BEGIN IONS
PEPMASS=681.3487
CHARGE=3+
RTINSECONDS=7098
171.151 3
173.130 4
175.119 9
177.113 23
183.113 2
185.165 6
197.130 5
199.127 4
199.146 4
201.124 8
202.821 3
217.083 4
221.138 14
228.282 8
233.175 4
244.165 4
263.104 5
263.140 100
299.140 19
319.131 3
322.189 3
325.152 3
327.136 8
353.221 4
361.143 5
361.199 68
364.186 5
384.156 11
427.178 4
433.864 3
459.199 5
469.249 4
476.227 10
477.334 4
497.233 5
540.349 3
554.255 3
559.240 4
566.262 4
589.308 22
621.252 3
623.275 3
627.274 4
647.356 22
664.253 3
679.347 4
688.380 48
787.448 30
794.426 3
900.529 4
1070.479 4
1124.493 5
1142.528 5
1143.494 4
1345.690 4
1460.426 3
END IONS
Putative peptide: YYGITVTDDNLVVIDWR
Estimated probability: 0.99
Also possible: none close
Elemental formula: C94H140N22O29
Error: +4.2 ppm
Matched intensity: 50%
Cleavages seen: 11 of 16
Order not fixed by the main ion series: T5-V6, T7-N10
Ion assignments: [(171.151, "int(VV-CO)"), (173.130, "int(TV-CO)"), (175.119, "y1"), (183.113, "int(TV-H2O)"), (199.146, "int(VV)"), (201.124, "int(TV)"), (217.083, "int(TD)"), (299.140, "a2"), (327.136, "b2"), (361.199, "y2"), (384.156, "b3"), (459.199, "y3-NH3"), (469.249, "a4"), (476.227, "y3"), (497.233, "b4"), (589.308, "y4"), (679.347, "b6-H2O"), (688.380, "y5"), (787.448, "y6"), (900.529, "y7"), (1124.493, "b10-H2O"), (1345.690, "y11")]

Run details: Derived from Bombyx mori. The sample: material: whole animal; time: pupa, day 3 post-pupation; stage: pupa. Cleavage enzyme: trypsin. Peptides were fragmented with HCD and the spectra were recorded on Orbitrap Exploris 480.